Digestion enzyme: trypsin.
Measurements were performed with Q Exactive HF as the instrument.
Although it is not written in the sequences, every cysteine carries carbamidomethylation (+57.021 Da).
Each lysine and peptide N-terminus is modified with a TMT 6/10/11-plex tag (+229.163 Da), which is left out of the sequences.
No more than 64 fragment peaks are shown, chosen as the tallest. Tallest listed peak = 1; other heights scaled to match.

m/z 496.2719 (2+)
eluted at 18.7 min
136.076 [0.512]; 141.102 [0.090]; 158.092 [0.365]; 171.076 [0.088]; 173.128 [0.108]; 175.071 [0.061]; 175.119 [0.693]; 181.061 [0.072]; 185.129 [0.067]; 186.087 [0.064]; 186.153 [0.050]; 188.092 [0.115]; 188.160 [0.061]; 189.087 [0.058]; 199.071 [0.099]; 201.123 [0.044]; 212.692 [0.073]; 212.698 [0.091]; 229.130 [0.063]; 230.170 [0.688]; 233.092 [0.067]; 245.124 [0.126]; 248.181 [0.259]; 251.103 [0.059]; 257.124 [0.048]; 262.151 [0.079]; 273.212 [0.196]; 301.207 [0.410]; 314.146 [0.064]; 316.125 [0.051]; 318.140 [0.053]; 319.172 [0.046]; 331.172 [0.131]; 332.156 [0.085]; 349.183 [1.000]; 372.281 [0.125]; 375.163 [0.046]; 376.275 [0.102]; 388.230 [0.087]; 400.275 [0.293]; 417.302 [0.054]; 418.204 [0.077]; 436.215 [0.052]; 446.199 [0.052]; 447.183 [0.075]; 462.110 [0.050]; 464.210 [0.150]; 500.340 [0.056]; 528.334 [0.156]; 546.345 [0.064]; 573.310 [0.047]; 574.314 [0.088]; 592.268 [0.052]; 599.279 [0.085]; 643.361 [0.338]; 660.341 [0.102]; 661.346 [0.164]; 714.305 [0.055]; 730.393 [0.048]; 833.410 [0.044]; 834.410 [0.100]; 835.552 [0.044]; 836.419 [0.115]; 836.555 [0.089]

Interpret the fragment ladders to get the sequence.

For the precursor at m/z 496.2719 in charge state 2+, the neutral mass is 990.529 Da.

y series, read from the C-terminus, beginning at water plus a proton (19.018):
y1 175.119: +156.101 = R
y2 262.151: +87.032 = S
y3 349.183: +87.032 = S
y4 464.210: +115.027 = tentatively D
y5 592.268: +128.058 = Q
What is left from the last y ion to MH+: 399.27 = a gap that may be A + V, or G + L/I, after taking off the terminal +229.16 (this step gives no order)

b ions read from the N-terminal end; the starting point is a proton (1.007):
b1 301.207: +300.200 = A with the terminal +229.16
b2 400.275: +99.068 = V
b3 528.334: +128.059 = Q
b4 643.361: +115.027 = tentatively D
b5 730.393: +87.032 = S
Gap between the last b ion and the whole peptide (MH+, less water): 243.13 = a gap that may be R + S (this step gives no order)

The steps fix AVQ[115.027]SSR, where a mass stands for residues that they leave open.

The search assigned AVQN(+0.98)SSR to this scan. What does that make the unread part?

- N(+0.98): calculated 115.027, observed 115.027
Total: 990.530 Da calculated, 990.529 Da from the precursor.

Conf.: almost certain, 99%
Peak identities: 158.09 = y1-NH3 | 175.07 = internal SS | 175.12 = y1 | 230.17 = whole tag | 245.12 = y2-NH3 | 262.15 = y2 | 273.21 = a1 | 301.21 = b1 | 331.17 = y3-H2O | 332.16 = y3-NH3 | 349.18 = y3 | 372.28 = a2 | 400.28 = b2 | 446.20 = y4-H2O | 447.18 = y4-NH3 | 464.21 = y4 | 500.34 = a3 | 528.33 = b3 | 592.27 = y5 | 643.36 = b4 | 730.39 = b5